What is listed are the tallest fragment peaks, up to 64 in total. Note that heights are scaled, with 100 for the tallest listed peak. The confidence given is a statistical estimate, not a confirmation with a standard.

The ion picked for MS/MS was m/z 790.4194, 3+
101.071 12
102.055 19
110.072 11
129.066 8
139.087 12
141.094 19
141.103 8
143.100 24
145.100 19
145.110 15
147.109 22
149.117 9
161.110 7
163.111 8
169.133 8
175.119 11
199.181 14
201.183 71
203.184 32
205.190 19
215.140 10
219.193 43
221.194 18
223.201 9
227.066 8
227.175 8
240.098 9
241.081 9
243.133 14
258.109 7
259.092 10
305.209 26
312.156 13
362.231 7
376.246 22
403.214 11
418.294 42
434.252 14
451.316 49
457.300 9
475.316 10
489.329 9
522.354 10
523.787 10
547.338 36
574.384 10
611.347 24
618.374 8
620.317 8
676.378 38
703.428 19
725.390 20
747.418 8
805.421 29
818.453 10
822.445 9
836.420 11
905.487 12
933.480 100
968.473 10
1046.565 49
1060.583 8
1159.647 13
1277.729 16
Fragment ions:
y1	451.316
y2	611.347
y3	725.390
y5	968.473
b1	418.294
b2	547.338
b3	676.378
b4	805.421
b5	933.480
b6	1046.565
b7	1159.647
y4-NH3	836.420
a5	905.487
imm Q	101.071
imm E	102.055
intact tag	305.209
Best candidate: [iTRAQ8plex]-LEEEQIILEDQNC[Carbamidomethyl]K[iTRAQ8plex]
Match probability: 99%
Elemental formula: C87[13C]14H169N25[15N]2O35S
Backbone bonds with an ion: 11 of 13
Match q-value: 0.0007
Species: Homo sapiens
Observed mass: 2368.236 Da
Order not shown by the fragments: L8-E9, D10-Q11

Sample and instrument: Sample source (organism): Homo sapiens. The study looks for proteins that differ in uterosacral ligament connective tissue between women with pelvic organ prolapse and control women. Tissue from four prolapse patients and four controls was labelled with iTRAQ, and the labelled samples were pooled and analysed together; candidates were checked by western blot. Conditions of this sample: material: uterosacral ligament connective tissue. The digestion used trypsin. Mass spectrometer: Q Exactive.